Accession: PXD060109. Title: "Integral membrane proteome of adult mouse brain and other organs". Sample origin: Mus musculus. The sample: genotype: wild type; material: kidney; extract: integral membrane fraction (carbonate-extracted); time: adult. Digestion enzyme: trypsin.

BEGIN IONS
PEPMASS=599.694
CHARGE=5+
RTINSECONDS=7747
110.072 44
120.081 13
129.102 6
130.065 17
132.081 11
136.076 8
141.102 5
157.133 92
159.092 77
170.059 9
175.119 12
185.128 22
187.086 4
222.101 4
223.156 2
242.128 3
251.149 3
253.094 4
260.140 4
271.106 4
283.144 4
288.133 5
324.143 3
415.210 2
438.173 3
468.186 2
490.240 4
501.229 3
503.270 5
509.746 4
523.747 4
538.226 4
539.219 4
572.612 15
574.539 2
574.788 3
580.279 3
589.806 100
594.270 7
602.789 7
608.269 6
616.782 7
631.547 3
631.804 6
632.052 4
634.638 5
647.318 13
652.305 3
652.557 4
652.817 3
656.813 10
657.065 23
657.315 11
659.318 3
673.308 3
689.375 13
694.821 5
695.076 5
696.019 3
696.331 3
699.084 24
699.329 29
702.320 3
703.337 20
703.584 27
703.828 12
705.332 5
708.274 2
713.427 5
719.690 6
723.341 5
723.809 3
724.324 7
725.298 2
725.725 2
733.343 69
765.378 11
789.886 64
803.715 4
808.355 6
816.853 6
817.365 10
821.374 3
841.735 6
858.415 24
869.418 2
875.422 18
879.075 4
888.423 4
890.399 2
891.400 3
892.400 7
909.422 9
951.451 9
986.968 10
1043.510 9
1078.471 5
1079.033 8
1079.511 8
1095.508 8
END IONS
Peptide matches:
  ALWTNDHALAWHLGDDFRADSVAWAR	0.99
Modified residues: none
Theoretical neutral mass: 2993.4321 Da
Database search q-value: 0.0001
Taxon: Mus musculus
Neutral mass: 2993.434 Da
Order not shown by the fragments: A1-L2, W3-T4, D6-H7, G14-D15, F17-D20, S21-V22, A23-A25
Matched peaks: immonium H (110.072) | immonium F (120.081) | a2 (157.133) | immonium W (159.092) | y1 (175.119) | b2 (185.128) | internal-HL-CO (223.156) | internal-HL (251.149) | internal-DH (253.094) | internal-WT-CO (260.140) | internal-WT (288.133) | internal-WH (324.143) | y3-NH3 (415.210) | internal-NDHA (438.173) | internal-TNDH (468.186) | internal-DFRA (490.240) | y4 (503.270) | y15+++ (572.612) | y10++ (589.806) | b11-NH3++ (631.804) | y16+++ (634.638) | y11++ (647.318) | y6 (689.375) | y18+++ (696.019) | y19+++ (719.690) | y13++ (733.343) | b13++ (765.378) | y14++ (789.886) | y21+++ (803.715) | y22+++ (841.735) | y15++ (858.415) | b8-H2O (891.400) | b8-NH3 (892.400) | b8 (909.422) | y16++ (951.451) | y17++ (986.968) | y18++ (1043.510) | y19++ (1079.033)